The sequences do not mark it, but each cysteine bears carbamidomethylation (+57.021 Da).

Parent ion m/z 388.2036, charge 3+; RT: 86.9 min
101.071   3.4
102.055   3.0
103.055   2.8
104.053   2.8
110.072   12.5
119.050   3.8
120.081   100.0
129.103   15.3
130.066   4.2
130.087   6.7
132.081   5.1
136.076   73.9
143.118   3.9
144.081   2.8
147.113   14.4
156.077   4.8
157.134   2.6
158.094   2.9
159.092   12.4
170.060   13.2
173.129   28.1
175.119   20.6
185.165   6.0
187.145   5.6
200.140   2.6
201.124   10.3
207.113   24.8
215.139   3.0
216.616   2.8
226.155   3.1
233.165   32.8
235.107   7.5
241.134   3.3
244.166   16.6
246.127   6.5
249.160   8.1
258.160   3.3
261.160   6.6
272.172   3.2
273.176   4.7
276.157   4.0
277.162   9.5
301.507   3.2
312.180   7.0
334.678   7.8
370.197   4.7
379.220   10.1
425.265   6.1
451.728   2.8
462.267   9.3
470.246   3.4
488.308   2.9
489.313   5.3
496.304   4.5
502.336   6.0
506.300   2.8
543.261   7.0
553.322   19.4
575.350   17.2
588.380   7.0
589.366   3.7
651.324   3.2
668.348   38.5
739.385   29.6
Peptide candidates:
  FLYAN[Deamidated]GALHR, very strong
Monoisotopic mass: 1161.5931 Da; Intensity explained: 59%; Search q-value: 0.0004; From protein: Protoporphyrinogen oxidase (PPOX, A0A8V1AGW8); Residues: 98-107; Observed mass: 1161.589 Da
Matched peaks: 175.119 is y1+ +R, 312.180 is y2+ +H, 425.265 is y3+ +L, 496.304 is y4+ +A, 553.322 is y5+ +G, 277.162 is y5++, 668.348 is y6+ +N[Deamidated], 334.678 is y6++, 739.385 is y7+ +A, 370.197 is y7++, 451.728 is y8++ +Y, 261.160 is b2+ +FL, 158.094 is y1-NH3+, 651.324 is y6-NH3+, 233.165 is a2+, 207.113 is int. YA-CO, 235.107 is int. YA, 110.072 is immonium H, 120.081 is immonium F, 136.076 is immonium Y

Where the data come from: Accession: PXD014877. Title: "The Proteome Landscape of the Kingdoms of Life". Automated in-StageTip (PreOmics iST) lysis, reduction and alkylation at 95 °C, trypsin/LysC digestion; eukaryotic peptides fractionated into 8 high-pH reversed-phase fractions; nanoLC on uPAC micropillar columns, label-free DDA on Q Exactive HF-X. Recorded for this sample: organism: Gallus gallus; fraction: high-pH fraction 7. Digestion of the proteins employed trypsin. The peptide ions were fragmented by HCD.